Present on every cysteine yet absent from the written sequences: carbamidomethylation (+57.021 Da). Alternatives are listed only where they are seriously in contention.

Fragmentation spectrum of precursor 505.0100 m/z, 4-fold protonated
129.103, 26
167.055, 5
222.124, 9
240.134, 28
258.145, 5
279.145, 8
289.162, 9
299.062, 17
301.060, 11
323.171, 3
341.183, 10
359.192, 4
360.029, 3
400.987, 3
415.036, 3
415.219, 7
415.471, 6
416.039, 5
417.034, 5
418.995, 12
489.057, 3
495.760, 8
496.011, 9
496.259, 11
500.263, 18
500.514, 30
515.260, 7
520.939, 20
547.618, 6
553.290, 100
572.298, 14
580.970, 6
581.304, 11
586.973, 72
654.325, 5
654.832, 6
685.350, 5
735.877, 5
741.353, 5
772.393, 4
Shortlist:
#1 EKTPPRPQGQRPEPENR isolated at M+1 (0.55)
#2 EKTPPRPQGQ(deam)RPEPENR (0.15)
#3 EKTPPRPQ(deam)GQRPEPENR (0.15)
Neutral mass: 2016.011 Da (M+1 peak)
Ions assigned, taking the likeliest candidate: 586.97: y15(3+), 500.51: precursor-NH3(4+), 240.13: b2-H2O, 520.94: y13(3+), 500.26: precursor-H2O(4+), 341.18: b3-H2O, 289.16: y2, 415.22: y14(4+), 515.26: y4, 415.47: y14(4+) iso1, 654.83: y11(2+) iso1, 654.33: y11(2+), 258.15: b2, 741.35: y6, 359.19: b3, 772.39: y13-NH3(2+)

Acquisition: The biological source of the sample is Homo sapiens. Digestion protease: trypsin. Dissociation method: HCD.